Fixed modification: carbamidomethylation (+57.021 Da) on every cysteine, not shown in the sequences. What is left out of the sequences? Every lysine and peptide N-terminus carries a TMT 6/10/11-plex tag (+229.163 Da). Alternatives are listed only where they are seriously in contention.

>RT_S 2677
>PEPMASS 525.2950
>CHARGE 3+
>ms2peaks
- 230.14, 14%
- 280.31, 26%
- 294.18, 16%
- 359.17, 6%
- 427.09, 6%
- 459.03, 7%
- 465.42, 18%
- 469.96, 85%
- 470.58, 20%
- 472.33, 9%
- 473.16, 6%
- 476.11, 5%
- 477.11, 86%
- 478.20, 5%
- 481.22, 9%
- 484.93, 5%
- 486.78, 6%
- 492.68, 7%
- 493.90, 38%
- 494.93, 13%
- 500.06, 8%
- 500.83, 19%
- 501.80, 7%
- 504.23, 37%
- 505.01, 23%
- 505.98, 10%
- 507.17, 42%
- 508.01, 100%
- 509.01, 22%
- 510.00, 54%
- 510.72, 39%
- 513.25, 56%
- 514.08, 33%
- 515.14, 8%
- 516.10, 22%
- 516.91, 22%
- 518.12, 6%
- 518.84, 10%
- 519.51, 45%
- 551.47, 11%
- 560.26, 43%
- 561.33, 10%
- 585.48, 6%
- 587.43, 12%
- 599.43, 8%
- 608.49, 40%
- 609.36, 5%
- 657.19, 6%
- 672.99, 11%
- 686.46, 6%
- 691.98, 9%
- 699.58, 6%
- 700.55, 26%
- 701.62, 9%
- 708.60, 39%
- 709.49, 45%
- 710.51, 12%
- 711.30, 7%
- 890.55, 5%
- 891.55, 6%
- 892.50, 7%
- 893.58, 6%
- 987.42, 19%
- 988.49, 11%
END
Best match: KPTNDSNPSR
Match confidence: good
Chemical formula: C60[13C]8H114N18[15N]2O22 | Theoretical neutral mass: 1572.8626 Da | Explained intensity: 27% | Backbone bonds with an ion: 6 of 9 | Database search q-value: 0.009 | Protein match: Protein SPT2 homolog (SPTY2D1, Q68D10) | Protein's organism: Homo sapiens
Fragment annotation: b5^2+ at 508.01, parent-18^3+ at 519.51, y5 at 560.26, b7^2+ at 608.49, b9^2+ at 700.55, y9 at 987.42, b1^2+ at 294.18, b1 at 587.43, b6^2+ at 551.47, y9 13C at 988.49, y5 13C at 561.33, b7-18^2+ at 599.43, y3 at 359.17, y8 at 890.55

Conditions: This one is from Homo sapiens. The sample was digested using trypsin. Acquired on Orbitrap Fusion with CID. Fragment m/z values are accurate only to about 0.5.